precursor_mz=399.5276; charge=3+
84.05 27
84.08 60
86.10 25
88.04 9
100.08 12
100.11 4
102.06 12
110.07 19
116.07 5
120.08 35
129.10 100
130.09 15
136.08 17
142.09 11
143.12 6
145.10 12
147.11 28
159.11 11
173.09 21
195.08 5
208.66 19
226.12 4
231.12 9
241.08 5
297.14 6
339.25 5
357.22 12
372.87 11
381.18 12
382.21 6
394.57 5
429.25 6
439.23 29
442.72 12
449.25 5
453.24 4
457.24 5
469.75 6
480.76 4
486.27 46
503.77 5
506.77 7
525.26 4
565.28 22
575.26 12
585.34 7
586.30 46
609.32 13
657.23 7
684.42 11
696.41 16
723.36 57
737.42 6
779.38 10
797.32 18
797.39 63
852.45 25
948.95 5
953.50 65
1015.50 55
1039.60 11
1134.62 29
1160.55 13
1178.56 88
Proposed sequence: EESKHFTRY
Certainty: 99%
Error: -1.0 ppm; Intensity explained: 31%; Source protein: Phosphatase and actin regulator 4 (PHACTR4, Q8IZ21); Position in protein: 691-699; Protein's organism: Homo sapiens; Residues the ladder does not order: S3-K4, T7-R8
Matched peaks: 84.05: E-H2O immonium; 84.08: K-NH3 immonium; 102.06: a1; 110.07: H immonium; 120.08: F immonium; 136.08: Y immonium; 241.08: b2-H2O; 297.14: b5-H2O^2; 439.23: y3; 469.75: y7^2; 525.26: y8-H2O^2; 586.30: y4; 723.36: y5; 1015.50: b8

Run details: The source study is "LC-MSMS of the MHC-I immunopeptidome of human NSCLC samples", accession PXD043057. The sample is from Homo sapiens. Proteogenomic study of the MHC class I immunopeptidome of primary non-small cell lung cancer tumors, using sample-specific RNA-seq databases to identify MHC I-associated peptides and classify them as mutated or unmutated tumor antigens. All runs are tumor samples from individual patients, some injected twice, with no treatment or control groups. These peptides were analyzed without prior protease digestion. Data were collected on orbitrap.